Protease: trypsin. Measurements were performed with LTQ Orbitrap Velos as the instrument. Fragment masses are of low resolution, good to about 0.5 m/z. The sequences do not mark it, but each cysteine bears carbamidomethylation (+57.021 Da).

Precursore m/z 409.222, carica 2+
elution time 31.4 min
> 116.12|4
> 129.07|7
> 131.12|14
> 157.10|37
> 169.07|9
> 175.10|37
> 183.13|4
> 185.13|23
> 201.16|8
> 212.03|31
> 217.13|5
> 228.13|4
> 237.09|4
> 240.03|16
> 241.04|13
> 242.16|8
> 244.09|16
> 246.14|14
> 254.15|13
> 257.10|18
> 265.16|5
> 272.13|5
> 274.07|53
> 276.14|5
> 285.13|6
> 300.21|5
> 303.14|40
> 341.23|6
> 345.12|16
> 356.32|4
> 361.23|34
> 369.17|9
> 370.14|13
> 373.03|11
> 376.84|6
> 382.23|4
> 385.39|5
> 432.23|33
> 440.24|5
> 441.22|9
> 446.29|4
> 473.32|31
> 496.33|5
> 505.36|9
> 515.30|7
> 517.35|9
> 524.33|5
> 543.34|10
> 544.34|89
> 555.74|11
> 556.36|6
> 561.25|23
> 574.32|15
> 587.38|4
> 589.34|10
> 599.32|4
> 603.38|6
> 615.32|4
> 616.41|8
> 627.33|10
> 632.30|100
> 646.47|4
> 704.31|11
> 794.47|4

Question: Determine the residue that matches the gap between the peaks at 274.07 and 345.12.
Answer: The gap is 71.05, which matches alanine (A), residue mass 71.04.

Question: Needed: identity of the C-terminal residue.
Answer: Residue: arginine (R).

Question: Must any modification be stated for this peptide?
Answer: No, nothing to report.

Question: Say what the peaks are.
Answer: 544.34: y6+, 274.07: b2+, 303.14: y3+, 175.10: y1+, 157.10: y1-H2O+, 473.32: y5+, 257.10: b2-NH3+, 345.12: b3+, 246.14: y2+ or a2+, 704.31: y7+, 515.30: b5+, 285.13: y3-H2O+, 228.13: y2-H2O+, 615.32: a7+, 237.09: y5++

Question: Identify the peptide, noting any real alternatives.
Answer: LCAAVGAR (99%)

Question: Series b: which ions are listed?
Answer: b2, b3 and b5.

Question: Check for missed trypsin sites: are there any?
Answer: No.

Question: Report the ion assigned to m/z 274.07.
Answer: Ion b2+ is the peak at m/z 274.07: the first 2 residues (LC), charge 1+.

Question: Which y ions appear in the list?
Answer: y1, y3, y5, y6 and y7.